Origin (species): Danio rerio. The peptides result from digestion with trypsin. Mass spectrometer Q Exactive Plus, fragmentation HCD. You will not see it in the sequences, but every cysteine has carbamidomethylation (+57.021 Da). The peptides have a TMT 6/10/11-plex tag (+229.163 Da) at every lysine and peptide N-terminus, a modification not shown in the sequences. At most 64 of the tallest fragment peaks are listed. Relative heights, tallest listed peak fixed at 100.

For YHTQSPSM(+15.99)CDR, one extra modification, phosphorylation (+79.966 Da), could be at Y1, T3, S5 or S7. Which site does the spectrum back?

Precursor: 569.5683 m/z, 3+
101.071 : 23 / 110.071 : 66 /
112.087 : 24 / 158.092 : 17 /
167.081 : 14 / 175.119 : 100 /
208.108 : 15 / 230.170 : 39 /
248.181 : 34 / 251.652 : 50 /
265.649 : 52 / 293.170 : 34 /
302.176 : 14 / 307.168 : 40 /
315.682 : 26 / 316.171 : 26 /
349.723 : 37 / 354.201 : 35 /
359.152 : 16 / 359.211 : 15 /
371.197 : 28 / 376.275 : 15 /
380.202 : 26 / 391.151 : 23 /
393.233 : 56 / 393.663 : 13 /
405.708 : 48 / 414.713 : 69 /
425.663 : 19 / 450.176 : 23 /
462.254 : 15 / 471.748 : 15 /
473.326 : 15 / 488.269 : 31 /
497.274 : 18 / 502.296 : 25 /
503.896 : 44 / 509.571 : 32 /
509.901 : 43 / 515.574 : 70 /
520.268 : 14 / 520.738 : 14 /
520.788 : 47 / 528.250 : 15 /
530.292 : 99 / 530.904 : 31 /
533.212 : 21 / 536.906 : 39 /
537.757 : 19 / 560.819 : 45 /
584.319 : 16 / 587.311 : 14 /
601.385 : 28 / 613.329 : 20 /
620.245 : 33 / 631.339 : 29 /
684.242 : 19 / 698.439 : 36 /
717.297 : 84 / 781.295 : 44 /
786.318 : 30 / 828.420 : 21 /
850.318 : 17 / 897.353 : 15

S5, not T3, is consistent with b3²⁺ at 316.171, b4²⁺ at 380.202 and b3 at 631.339. The fragment evidence, y6²⁺ at 391.151, y5 at 684.242 and y6 at 781.295, agrees with S5 but not with S7. It is S5, and not Y1, that fits b2²⁺ at 265.649, b1 at 393.233 and b2 at 530.292. The site is S5, that is, YHTQS(+79.97)PSM(+15.99)CDR.

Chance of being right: 99%
Peak assignments: immonium Q (101.071); immonium H (110.071); immonium R-NH3 (112.087); y1-NH3 (158.092); y1 (175.119); tag ion (230.170); b2²⁺ (265.649); b3-H2O²⁺ (307.168); b3²⁺ (316.171); y6-CH4SO²⁺ (359.152); b4-H2O²⁺ (371.197); b4²⁺ (380.202); y6²⁺ (391.151); b1 (393.233); b5-H3PO4²⁺ (414.713); y7-H3PO4²⁺ (425.663); y3 (450.176); a2 (502.296); b2 (530.292); y4-CH4SO (533.212); prec-H3PO4³⁺ (536.906); b3-H2O (613.329); y5-CH4SO (620.245); b3 (631.339); y5 (684.242); y6-CH4SO (717.297); y6 (781.295); b5-H3PO4 (828.420); y7-H3PO4 (850.318)